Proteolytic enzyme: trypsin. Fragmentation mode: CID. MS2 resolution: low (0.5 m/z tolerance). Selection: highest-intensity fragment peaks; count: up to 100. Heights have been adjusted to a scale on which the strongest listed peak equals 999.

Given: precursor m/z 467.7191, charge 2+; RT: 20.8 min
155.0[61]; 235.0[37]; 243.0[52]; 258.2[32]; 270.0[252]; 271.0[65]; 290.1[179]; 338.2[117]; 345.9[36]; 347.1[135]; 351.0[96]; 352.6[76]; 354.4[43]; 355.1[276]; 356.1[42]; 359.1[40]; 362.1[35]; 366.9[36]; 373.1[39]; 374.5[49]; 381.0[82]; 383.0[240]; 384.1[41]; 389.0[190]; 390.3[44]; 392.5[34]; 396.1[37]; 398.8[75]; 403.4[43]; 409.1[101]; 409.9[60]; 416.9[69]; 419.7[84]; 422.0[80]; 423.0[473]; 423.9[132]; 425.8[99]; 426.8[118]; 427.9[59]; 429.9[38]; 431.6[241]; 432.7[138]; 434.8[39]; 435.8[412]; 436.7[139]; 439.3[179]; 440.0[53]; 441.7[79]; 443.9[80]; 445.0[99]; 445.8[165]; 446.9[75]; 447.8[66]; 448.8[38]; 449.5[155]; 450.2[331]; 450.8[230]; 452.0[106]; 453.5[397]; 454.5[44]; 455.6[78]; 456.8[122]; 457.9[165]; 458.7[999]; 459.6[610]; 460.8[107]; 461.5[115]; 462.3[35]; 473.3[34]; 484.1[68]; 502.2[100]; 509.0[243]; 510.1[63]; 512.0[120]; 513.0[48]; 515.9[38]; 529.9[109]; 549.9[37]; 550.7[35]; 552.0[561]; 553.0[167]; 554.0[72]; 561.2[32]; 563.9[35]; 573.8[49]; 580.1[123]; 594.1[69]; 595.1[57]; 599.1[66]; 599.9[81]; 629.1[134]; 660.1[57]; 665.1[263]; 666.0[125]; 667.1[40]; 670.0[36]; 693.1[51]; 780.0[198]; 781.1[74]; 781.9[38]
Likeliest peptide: GPDLETM(ox)R
How sure: 0.95
Not ruled out: n/a
Matched intensity: 29%
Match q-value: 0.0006
Neutral mass: 933.424 Da
Order not shown by the fragments: P2-D3, T6-R8
Marked peaks:
270.0 b3
383.0 b4
384.1 b4 13C
423.0 y3
423.9 y3 13C
439.3 y7^2
458.7 precursor-H2O^2
512.0 b5
513.0 b5 13C
552.0 y4
553.0 y4 13C
665.1 y5
666.0 y5 13C